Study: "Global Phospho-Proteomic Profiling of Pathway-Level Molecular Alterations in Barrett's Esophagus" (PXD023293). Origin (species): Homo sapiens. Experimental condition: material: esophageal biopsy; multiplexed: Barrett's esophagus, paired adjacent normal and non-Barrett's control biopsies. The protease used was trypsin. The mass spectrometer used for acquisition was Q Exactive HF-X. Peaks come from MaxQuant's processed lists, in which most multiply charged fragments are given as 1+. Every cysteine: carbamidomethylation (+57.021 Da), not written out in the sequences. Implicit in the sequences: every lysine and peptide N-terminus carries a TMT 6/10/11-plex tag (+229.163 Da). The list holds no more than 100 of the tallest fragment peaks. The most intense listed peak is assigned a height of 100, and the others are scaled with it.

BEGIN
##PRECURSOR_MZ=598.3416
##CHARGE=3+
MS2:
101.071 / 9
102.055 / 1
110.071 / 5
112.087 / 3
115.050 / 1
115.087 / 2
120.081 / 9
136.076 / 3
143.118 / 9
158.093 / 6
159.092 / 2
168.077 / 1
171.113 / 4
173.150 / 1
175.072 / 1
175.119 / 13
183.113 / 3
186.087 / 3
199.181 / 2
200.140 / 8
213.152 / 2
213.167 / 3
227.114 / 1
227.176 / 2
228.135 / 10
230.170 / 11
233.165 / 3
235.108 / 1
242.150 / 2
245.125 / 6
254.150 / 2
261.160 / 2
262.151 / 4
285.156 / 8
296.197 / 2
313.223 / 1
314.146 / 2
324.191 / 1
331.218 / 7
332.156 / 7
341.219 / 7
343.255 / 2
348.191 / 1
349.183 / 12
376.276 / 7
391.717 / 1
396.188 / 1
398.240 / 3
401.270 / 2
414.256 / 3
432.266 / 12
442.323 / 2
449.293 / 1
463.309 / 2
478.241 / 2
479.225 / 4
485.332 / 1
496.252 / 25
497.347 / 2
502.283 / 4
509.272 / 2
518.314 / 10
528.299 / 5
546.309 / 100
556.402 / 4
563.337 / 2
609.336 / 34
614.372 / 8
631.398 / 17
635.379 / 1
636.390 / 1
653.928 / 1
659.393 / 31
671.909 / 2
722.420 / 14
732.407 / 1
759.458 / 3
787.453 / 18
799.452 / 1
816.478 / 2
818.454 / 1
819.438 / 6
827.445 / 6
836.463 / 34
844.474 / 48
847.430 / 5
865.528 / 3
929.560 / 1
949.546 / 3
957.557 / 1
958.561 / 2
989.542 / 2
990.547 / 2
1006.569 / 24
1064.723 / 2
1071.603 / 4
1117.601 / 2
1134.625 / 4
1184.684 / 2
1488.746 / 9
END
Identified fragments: b_3 546.31; b_6 844.47; y_5 609.34; y_7 836.46; b_4 659.39; y_4 496.25; y_9 1006.57; b_5 787.45; a_4 631.40; y_6 722.42; y_1 175.12; b_2 432.27; y_3 349.18; cleaved tag 230.17; a_3 518.31; int. NI 228.14; imm(F) 120.08; imm(Q) 101.07; int. GI-CO 143.12; int. NI-CO 200.14; int. GIN 285.16; y_3-NH3 332.16; int. INL 341.22; b_1 331.22; y_7-NH3 819.44; y_1-NH3 158.09; b_6-NH3 827.45; y_2-NH3 245.13; b_3-H2O 528.30; b_8 1071.60; y_4-NH3 479.23; y_2 262.15; y_10 1134.63; int. GI 171.11; int. GINL 398.24; a_5 759.46; int. QG 186.09; y_8 949.55; b_2-H2O 414.26; int. LF-CO 233.17; imm(R-NH3) 112.09; int. LF 261.16; int. LL 227.18; b_9 1184.68; y_9-NH3 isotope 990.55; int. LL-CO 199.18; y_10-NH3 1117.60; y_9-NH3 989.54; a_6 816.48; int. IQ 242.15; y_4-H2O 478.24; b_7 isotope 958.56; int. SS 175.07; int. FS 235.11; a_7 929.56; y_7-H2O 818.45; b_7 957.56; int. LFS 348.19
Suggested sequence: TTNIQGINLLFSSR
Probability correct: 0.99
Other contenders: n/a
Mods: only the fixed ones
Theoretical neutral mass: 1792.0046 Da
Precursor error: -0.9 ppm
Bonds covered: 13 of 13
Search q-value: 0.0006